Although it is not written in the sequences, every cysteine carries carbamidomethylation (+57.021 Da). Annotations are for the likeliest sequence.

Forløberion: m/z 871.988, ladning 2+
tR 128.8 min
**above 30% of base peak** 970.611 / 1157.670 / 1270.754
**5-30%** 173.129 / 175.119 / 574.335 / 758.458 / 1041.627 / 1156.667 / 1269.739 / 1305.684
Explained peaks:
970.611 → y10
1156.667 → y12
175.119 → y1
1041.627 → y11
574.335 → y6
1269.739 → y13
758.458 → y8
173.129 → a2
Candidate: VTSGELDAVILAAAGLSR [90%]
Chemical formula: C75H131N21O26 | Calculated mass: 1741.9574 Da | Explained intensity: 50% | Protein: Porphobilinogen deaminase (hemC1, A0A4Y4B9M8) | Protein positions: 156-173 | Neutral mass: 1741.961 Da | Order not fixed by the main ion series: V1-E5, V9-I10, L11-A12, A13-S17

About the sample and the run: The sample comes from Microbacterium sp. Sample details: strain: Viu2A. The peptides come from proteins digested with trypsin. Measurements were performed with Q Exactive HF as the instrument.